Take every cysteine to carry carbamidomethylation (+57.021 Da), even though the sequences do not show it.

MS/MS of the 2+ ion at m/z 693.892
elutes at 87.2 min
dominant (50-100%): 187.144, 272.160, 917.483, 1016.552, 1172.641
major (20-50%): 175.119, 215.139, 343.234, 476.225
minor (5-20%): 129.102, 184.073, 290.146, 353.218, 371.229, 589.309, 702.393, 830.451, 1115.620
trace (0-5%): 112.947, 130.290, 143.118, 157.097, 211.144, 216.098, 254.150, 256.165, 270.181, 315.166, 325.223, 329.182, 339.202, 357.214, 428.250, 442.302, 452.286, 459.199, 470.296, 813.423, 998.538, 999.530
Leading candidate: TLGVVSQLIWDR 0.99
Chemical formula: C63H103N17O18; Bonds covered: 10 of 11; Precursor neutral mass: 1385.769 Da; Order taken from the database: T1-L2
Assignments: 129.102 = int. GV-28; 157.097 = int. GV; 175.119 = y1; 187.144 = a2; 215.139 = b2; 216.098 = int. SQ; 254.150 = b3-18; 256.165 = int. GVV; 270.181 = int. LGV; 272.160 = b3; 290.146 = y2; 315.166 = int. VSQ; 329.182 = int. SQL; 343.234 = a4; 353.218 = b4-18; 371.229 = b4; 428.250 = int. VSQL; 442.302 = a5; 452.286 = b5-18; 459.199 = y3-17; 470.296 = b5; 476.225 = y3; 589.309 = y4; 702.393 = y5; 813.423 = y6-17; 830.451 = y6; 917.483 = y7; 998.538 = y8-18; 999.530 = y8-17; 1016.552 = y8; 1115.620 = y9; 1172.641 = y10

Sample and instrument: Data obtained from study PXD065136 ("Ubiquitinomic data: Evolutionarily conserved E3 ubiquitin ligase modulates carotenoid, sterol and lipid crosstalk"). The specimen is from Phaffia rhodozyma. Conditions of this sample: strain: CBS 6938; material: cells; time: 12 h culture; extract: K-ε-GG ubiquitin remnant peptide enrichment. The protease here was trypsin. The instrument was Q Exactive HF-X, and the fragmentation method was HCD.